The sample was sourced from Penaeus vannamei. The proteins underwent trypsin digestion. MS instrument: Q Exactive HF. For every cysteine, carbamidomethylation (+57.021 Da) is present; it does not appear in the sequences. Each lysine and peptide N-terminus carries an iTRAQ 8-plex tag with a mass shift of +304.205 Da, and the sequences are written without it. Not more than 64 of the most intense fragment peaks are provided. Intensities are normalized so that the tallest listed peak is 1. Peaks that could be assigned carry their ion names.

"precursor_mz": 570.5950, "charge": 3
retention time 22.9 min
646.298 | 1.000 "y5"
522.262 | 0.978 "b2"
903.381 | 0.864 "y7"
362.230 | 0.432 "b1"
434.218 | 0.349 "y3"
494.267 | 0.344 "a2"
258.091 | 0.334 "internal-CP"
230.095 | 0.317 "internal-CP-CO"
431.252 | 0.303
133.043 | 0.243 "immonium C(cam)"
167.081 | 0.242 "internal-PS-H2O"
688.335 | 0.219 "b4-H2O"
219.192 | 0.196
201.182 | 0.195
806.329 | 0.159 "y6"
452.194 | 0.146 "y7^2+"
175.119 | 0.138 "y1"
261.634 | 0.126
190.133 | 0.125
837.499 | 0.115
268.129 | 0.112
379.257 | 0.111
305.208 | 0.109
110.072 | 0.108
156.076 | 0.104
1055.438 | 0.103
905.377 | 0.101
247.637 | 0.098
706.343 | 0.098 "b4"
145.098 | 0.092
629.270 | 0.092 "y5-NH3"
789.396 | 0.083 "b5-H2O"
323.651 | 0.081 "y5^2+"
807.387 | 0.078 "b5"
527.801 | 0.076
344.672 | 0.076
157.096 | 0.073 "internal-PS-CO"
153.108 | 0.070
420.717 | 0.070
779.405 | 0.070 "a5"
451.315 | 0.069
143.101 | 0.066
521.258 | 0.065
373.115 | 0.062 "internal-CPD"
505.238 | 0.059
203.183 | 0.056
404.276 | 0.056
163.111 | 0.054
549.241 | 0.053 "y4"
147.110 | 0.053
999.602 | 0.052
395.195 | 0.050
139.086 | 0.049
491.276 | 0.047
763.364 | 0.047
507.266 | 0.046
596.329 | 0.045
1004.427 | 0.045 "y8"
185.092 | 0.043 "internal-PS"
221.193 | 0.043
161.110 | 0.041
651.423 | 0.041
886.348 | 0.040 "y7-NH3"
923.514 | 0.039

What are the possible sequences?
GCPSTPCPDCVR
Confidence in the match: 99%

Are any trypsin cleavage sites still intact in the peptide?
No, none.

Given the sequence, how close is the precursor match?
Calc. m/z 570.5952, error -0.4 ppm.

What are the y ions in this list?
y1, y3, y4, y5, y6, y7 and y8.